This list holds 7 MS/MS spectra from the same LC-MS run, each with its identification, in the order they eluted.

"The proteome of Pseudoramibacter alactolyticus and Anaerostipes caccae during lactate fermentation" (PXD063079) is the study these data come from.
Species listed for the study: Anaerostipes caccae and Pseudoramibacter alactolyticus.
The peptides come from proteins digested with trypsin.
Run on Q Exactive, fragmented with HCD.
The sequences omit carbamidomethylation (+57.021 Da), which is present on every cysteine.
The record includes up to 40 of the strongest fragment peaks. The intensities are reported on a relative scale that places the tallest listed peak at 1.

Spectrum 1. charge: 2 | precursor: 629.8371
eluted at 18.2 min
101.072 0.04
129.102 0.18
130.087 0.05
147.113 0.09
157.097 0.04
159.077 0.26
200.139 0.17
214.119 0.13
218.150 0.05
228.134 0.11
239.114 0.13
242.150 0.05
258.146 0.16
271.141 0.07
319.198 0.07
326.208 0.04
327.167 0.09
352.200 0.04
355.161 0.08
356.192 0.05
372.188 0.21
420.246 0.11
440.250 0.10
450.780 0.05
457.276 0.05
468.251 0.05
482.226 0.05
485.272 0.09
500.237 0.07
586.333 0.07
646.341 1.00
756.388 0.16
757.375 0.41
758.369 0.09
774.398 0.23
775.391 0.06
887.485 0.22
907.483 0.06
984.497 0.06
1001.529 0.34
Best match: TGVNIQPETTAK
Probability correct: 99%
Peak identities: immonium Q = 101.072 | y1-H2O = 129.102 | y1-NH3 = 130.087 | y1 = 147.113 | int(GV) = 157.097 | b2 = 159.077 | y2-H2O = 200.139 | int(VN) = 214.119 | y2 = 218.150 | int(NI) = 228.134 | int(IQ) = 242.150 | b3 = 258.146 | int(GVN) = 271.141 | y3 = 319.198 | b4-NH3 = 355.161 | int(NIQ) = 356.192 | b4 = 372.188 | y4 = 420.246 | a5 = 457.276 | b5-NH3 = 468.251 | b5 = 485.272 | int(PETTA) = 500.237 | y6 = 646.341 | y7-H2O = 756.388 | y7-NH3 = 757.375 | y7 = 774.398 | y8 = 887.485 | y9-NH3 = 984.497 | y9 = 1001.529

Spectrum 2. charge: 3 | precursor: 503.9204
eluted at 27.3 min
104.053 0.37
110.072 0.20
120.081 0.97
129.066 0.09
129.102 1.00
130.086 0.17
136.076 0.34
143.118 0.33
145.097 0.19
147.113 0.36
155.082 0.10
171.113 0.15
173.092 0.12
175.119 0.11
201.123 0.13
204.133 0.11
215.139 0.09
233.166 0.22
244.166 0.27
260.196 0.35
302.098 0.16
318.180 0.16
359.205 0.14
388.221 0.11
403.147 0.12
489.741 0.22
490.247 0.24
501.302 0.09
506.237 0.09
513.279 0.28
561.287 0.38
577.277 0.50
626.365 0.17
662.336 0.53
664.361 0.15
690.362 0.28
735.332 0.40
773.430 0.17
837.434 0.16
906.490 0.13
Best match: GAKFDTDLTADDLK
Probability correct: 99%
Peak identities: b3-H2O(2+) = 120.081 | b2 = 129.066 | y1-H2O = 129.102 | y1-NH3 = 130.086 | y1 = 147.113 | y2 = 260.196 | int(ADD) = 302.098 | int(TADD) = 403.147 | y4 = 490.247 | y5 = 561.287 | y6 = 662.336 | b7 = 735.332

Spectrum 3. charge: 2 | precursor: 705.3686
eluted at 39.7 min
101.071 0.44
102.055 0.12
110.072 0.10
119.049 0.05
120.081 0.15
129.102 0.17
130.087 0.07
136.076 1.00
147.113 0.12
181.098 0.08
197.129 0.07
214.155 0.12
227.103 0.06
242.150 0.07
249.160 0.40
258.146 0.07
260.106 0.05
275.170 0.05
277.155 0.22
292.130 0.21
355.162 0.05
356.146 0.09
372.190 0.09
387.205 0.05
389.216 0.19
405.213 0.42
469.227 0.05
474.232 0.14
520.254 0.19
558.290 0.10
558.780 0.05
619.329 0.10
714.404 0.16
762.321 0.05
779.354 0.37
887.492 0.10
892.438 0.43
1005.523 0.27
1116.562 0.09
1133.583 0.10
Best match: IYQIICVMNQK
Probability correct: 99%
Peak identities: immonium Q = 101.071 | y1-H2O = 129.102 | y1-NH3 = 130.087 | immonium Y = 136.076 | y1 = 147.113 | int(QI-CO) = 214.155 | int(QI) = 242.150 | a2 = 249.160 | y2-NH3 = 258.146 | int(CV) = 260.106 | y2 = 275.170 | b2 = 277.155 | int(YQ) = 292.130 | y3-NH3 = 372.190 | b3-H2O = 387.205 | y3 = 389.216 | b3 = 405.213 | y4 = 520.254 | y9-NH3(2+) = 558.780 | y5 = 619.329 | y6-NH3 = 762.321 | y6 = 779.354 | y7 = 892.438 | y8 = 1005.523 | y9-NH3 = 1116.562 | y9 = 1133.583

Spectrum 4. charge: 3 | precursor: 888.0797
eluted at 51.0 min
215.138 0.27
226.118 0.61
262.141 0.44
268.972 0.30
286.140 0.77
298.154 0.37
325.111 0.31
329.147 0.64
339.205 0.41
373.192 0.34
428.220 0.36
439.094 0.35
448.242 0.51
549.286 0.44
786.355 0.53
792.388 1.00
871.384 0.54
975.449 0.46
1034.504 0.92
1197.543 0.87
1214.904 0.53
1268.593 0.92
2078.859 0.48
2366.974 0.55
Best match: AVDAAPQLCGFTYAYNQGWTSVDK
Probability correct: 90%
Peak identities: int(PQ) = 226.118 | y2 = 262.141 | b3 = 286.140 | int(PQL) = 339.205 | b5 = 428.220 | y4 = 448.242 | y5 = 549.286 | y7 = 792.388 | y9 = 1034.504 | y10 = 1197.543 | y11 = 1268.593

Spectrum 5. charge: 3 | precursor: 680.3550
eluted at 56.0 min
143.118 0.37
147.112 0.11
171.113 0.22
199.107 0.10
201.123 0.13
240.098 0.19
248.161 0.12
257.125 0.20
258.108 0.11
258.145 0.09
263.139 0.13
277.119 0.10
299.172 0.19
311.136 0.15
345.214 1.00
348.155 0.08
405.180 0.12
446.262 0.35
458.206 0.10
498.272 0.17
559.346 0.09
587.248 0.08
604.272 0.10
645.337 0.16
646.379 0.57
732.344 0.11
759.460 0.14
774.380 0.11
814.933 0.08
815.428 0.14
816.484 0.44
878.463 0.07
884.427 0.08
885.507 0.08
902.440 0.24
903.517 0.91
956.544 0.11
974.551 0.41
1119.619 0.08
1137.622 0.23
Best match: GIQQAFEQYASGLSLTPTK
Probability correct: 99%
Peak identities: a2 = 143.118 | y1 = 147.112 | b2 = 171.113 | int(TP) = 199.107 | int(LS) = 201.123 | int(EQ-H2O) = 240.098 | y2 = 248.161 | int(QQ) = 257.125 | int(EQ) = 258.108 | int(SGL) = 258.145 | int(FE) = 277.119 | b3 = 299.172 | y3 = 345.214 | int(AFE) = 348.155 | int(FEQ) = 405.180 | y4 = 446.262 | b5 = 498.272 | y5 = 559.346 | b6 = 645.337 | y6 = 646.379 | y7 = 759.460 | b7 = 774.380 | y8 = 816.484 | b8-H2O = 884.427 | y9-H2O = 885.507 | b8 = 902.440 | y9 = 903.517 | y10-H2O = 956.544 | y10 = 974.551 | y11 = 1137.622

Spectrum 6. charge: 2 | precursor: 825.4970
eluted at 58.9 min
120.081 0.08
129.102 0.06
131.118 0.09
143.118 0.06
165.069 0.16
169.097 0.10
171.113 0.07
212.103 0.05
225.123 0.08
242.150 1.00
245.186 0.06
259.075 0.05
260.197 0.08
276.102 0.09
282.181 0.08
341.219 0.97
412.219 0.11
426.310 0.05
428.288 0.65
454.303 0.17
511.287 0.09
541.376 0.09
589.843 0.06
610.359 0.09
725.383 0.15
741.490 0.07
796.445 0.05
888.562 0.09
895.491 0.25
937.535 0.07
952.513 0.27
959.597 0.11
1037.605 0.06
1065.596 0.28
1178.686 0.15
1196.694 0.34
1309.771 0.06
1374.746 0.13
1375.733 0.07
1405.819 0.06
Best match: IQVIPADKVVDVAGLL
Probability correct: 90%
Peak identities: int(VA-CO) = 143.118 | int(PA) = 169.097 | int(VA) = 171.113 | b2-NH3 = 225.123 | b2 = 242.150 | y2 = 245.186 | int(IPA) = 282.181 | b3 = 341.219 | int(PADK) = 412.219 | a4 = 426.310 | b4 = 454.303 | int(PADKV) = 511.287 | b11(2+) = 589.843 | int(PADKVV) = 610.359 | b11 = 1178.686 | y12 = 1196.694 | y13 = 1309.771 | b14 = 1405.819

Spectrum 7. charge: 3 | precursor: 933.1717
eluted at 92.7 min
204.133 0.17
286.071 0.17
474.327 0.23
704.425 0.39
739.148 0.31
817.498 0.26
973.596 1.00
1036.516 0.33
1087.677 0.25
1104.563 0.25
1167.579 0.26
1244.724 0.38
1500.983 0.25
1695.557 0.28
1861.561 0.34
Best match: TSSGYSLLNLMIGSEGTLGVITELTLK
Probability correct: 90%
Peak identities: y4 = 474.327 | y6 = 704.425 | y7 = 817.498 | y9 = 973.596 | b10 = 1036.516 | b11 = 1167.579 | y12 = 1244.724